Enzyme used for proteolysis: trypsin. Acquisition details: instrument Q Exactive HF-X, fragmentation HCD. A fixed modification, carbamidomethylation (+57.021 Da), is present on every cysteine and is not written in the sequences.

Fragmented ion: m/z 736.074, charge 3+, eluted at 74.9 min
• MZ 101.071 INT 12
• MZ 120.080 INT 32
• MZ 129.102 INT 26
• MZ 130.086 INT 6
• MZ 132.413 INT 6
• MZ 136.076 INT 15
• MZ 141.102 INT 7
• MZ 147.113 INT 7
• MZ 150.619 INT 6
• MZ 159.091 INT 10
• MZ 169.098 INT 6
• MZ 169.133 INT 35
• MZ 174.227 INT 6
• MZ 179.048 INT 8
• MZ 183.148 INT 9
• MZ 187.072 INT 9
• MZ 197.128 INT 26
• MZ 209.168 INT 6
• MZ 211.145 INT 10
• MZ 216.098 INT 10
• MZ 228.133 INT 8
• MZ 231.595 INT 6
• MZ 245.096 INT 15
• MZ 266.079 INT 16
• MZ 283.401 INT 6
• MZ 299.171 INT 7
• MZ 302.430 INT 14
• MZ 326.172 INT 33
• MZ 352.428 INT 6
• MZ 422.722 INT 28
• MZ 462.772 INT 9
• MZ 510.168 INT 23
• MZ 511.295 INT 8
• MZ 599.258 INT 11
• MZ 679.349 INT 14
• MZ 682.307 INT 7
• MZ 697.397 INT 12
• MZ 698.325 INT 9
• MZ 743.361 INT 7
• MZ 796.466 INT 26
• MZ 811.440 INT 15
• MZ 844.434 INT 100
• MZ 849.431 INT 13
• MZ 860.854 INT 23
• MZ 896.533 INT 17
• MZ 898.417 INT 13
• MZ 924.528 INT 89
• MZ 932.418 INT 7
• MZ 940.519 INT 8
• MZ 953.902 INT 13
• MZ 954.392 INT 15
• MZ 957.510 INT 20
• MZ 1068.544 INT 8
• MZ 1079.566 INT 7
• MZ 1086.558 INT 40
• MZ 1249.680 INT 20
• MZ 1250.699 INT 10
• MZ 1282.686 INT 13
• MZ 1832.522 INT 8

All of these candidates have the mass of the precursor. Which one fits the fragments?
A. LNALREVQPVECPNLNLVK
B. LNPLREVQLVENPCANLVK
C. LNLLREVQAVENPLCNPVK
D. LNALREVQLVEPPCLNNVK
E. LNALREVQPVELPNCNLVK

The answer is E. Ion matches (b and y): 12 for A, 2 for B, 2 for C, 10 for D and 14 for E.

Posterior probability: 99%
Fragment annotation: {"844.434": "y7", "924.528": "b8", "1086.558": "y9", "169.133": "int(PV-CO)", "326.172": "int(PVE)", "422.722": "y7^2", "129.102": "y1-H2O", "197.128": "int(PV)", "796.466": "b7", "957.510": "y8", "1249.680": "b11", "896.533": "a8", "1282.686": "y11", "101.071": "Q immonium", "697.397": "b6", "599.258": "int(PNCNL)", "211.145": "int(LP)", "462.772": "b8^2", "698.325": "int(PNCNLV)", "183.148": "int(LP-CO)", "511.295": "b9^2", "228.133": "b2", "1068.544": "y9-H2O", "299.171": "b3", "147.113": "y1", "130.086": "y1-NH3"}